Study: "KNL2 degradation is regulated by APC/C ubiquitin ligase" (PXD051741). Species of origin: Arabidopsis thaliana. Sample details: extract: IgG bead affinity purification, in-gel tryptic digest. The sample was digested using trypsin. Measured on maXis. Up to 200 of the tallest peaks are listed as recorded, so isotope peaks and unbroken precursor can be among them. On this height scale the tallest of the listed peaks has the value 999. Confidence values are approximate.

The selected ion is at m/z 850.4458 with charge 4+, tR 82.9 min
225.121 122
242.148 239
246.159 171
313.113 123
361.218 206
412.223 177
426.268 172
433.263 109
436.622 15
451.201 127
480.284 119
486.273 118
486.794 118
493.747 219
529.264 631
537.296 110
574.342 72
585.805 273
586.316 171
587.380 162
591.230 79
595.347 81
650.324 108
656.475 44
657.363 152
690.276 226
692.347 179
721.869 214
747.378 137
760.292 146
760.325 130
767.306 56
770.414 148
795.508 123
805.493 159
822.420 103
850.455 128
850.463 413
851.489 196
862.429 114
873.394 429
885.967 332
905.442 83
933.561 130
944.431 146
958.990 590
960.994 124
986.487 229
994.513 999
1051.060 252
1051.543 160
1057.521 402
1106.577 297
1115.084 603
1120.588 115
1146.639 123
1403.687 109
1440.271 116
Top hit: SENKDDALLALQIAFDLVENEHQAFLLSVR
Conf.: fairly confident
Other candidates: none
Modifications: none; Chemical formula: C151H240N40O49; Theoretical neutral mass: 3397.7518 Da; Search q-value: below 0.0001; Precursor neutral mass: 3397.754 Da; Order not fixed by the main ion series: S1-A7, F15-V18, N20-H22, A24-F25, S28-R30
Peak annotations:
* 994.51 = y(17) 2+
* 529.26 = b(10) 2+
* 1115.08 = y(19) 2+
* 958.99 = y(16) 2+
* 873.39 = b(8)
* 1057.52 = b(10)
* 1106.58 = y(19)-NH3 2+
* 585.81 = b(11) 2+
* 1051.06 = y(18) 2+
* 986.49 = b(9)
* 493.75 = b(9) 2+
* 721.87 = y(12) 2+
* 361.22 = y(3)
* 587.38 = y(5)
* 805.49 = y(7)
* 657.36 = y(11) 2+
* 760.33 = b(7)
* 933.56 = y(8)
* 313.11 = b(3)-H2O